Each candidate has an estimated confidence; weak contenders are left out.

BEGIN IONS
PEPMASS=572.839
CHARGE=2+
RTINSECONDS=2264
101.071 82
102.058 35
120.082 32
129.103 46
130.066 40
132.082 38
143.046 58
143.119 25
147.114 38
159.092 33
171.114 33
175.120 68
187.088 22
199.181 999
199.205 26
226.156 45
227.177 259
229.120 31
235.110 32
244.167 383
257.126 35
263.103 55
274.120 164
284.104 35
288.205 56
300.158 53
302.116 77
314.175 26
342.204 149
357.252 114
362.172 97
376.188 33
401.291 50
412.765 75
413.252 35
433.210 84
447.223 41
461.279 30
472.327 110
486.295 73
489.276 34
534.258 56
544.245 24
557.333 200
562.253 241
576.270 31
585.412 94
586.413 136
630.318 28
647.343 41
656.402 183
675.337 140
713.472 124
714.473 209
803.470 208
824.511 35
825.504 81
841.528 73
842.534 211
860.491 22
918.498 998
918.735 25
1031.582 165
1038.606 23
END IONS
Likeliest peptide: IIDFVAELPK [0.99]
Modifications: none
Molecular formula: C55H89N11O15
Calculated mass: 1143.6540 Da
Intensity explained: 63%
Bonds covered: 9 of 9
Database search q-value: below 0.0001
From protein: Acyl-CoA synthetase (C3Y92_09050, A0A4P6HLD0)
Location: 521-530
Neutral mass: 1143.663 Da
Interpreted peaks: 147.114 -> y1; 244.167 -> y2; 357.252 -> y3; 486.295 -> y4; 557.333 -> y5; 656.402 -> y6; 803.470 -> y7; 918.498 -> y8; 1031.582 -> y9; 227.177 -> b2; 342.204 -> b3; 489.276 -> b4; 129.103 -> y1-H2O; 226.156 -> y2-H2O; 199.181 -> a2; 461.279 -> a4; 143.119 -> VA-CO internal; 171.114 -> VA internal; 229.120 -> ID internal; 235.110 -> DF-CO internal; 263.103 -> DF internal; 300.158 -> VAE internal; 314.175 -> AEL internal; 362.172 -> DFV internal; 376.188 -> IDF internal; 433.210 -> DFVA internal; 447.223 -> FVAE internal; 120.082 -> imm(F)
Likely interfering peptide: DWQQLAILR (2+), giving 175.120 -> y1; 288.205 -> y2; 302.116 -> b2; 401.291 -> y3; 472.327 -> y4; 585.412 -> y5; 713.472 -> y6; 841.528 -> y7

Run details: Recorded for this sample: material: cells; genotype: wild type; treatment: electron donor: methanol; dose: 20 mM; medium: sulfate basal medium with cobalt and vitamin B12; time: mid-exponential phase. Digested with trypsin. Mass spectrometer Orbitrap Exploris 480, fragmentation HCD.